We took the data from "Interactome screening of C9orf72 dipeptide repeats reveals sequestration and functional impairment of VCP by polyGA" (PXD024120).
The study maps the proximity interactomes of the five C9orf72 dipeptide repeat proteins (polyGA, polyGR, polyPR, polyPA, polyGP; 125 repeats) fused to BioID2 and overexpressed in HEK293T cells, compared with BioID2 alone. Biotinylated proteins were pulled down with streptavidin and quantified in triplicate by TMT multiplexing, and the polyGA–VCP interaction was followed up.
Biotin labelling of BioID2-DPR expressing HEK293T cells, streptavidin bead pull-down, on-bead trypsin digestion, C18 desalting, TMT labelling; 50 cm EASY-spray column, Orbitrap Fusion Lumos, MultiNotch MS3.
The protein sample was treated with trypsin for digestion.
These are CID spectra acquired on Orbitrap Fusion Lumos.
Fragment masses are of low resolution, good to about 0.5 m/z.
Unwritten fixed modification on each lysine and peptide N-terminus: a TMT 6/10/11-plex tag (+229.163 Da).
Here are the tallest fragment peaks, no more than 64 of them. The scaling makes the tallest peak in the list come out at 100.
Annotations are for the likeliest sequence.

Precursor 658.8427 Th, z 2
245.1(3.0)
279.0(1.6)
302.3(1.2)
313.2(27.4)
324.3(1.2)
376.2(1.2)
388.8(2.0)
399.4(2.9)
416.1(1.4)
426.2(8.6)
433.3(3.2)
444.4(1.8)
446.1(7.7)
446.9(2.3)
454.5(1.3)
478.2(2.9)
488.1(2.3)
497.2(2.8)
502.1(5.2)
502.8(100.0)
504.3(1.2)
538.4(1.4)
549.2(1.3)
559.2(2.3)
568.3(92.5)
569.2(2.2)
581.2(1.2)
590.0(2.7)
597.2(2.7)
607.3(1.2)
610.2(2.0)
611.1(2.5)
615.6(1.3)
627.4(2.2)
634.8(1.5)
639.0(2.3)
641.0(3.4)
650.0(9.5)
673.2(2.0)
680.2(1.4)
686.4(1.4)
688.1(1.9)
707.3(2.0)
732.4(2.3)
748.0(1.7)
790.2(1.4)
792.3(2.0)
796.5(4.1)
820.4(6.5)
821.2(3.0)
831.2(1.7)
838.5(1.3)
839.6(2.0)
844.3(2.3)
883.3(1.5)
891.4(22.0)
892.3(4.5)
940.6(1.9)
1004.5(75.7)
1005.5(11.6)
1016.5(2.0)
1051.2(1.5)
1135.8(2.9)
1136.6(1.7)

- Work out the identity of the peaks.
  {"y2": 313.2, "y3": 426.2, "y4": 497.2, "precursor-H2O++": 650.0, "y7": 796.5, "b6": 820.4, "b6 isotope": 821.2, "b7": 891.4, "b7 isotope": 892.3, "b8": 1004.5, "b8 isotope": 1005.5, "b9": 1135.8, "b9 isotope": 1136.6}

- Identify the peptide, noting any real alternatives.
  - GSFGELALMY - 99%

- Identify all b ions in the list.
  b6, b7, b8 and b9.

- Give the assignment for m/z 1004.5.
  The peak at m/z 1004.5 is b8: the first 8 residues (GSFGELAL), charge 1+.

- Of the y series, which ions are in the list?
  y2, y3, y4 and y7.